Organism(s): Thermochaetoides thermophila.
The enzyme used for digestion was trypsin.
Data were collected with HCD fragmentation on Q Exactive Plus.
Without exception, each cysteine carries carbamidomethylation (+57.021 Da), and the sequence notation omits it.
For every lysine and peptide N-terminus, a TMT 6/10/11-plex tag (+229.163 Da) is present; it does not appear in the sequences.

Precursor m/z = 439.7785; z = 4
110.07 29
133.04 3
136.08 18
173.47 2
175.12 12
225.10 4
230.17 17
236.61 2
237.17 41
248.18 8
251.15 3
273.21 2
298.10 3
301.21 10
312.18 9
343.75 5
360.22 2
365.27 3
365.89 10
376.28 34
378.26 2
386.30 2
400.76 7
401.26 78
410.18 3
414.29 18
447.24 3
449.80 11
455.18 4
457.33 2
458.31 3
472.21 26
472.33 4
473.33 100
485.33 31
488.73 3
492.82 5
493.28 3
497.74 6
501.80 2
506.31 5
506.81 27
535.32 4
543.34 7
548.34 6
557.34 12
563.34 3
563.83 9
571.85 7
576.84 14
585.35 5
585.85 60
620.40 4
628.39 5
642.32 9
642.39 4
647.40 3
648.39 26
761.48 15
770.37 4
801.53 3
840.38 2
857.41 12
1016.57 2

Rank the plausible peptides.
{"VKDPNTGLPK": 0.99}

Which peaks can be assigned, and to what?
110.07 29 ?
133.04 3 ?
136.08 18 ?
173.47 2 ?
175.12 12 ?
225.10 4 ?
230.17 17 whole tag
236.61 2 ?
237.17 41 y2^2
248.18 8 ?
251.15 3 ?
273.21 2 ?
298.10 3 ?
301.21 10 ?
312.18 9 ?
343.75 5 b2^2
360.22 2 ?
365.27 3 ?
365.89 10 ?
376.28 34 y1
378.26 2 ?
386.30 2 ?
400.76 7 ?
401.26 78 b3^2
410.18 3 ?
414.29 18 ?
447.24 3 ?
449.80 11 b4^2
455.18 4 ?
457.33 2 ?
458.31 3 ?
472.21 26 ?
472.33 4 ?
473.33 100 y2
485.33 31 ?
488.73 3 ?
492.82 5 ?
493.28 3 ?
497.74 6 ?
501.80 2 ?
506.31 5 ?
506.81 27 b5^2
535.32 4 ?
543.34 7 ?
548.34 6 b6-H2O^2
557.34 12 b6^2
563.34 3 ?
563.83 9 ?
571.85 7 ?
576.84 14 b7-H2O^2
585.35 5 ?
585.85 60 b7^2
620.40 4 ?
628.39 5 ?
642.32 9 ?
642.39 4 b8^2
647.40 3 ?
648.39 26 ?
761.48 15 ?
770.37 4 ?
801.53 3 b3
840.38 2 ?
857.41 12 ?
1016.57 2 ?
Probably co-isolated: ALAYIHSQGICHR, charge 4, m/z 439.49; its peaks: y1 175.12, y2 312.18, b2 414.29, y3 472.21, b3 485.33, y5 642.32, b4 648.39, b5 761.48, y6 770.37, y7 857.41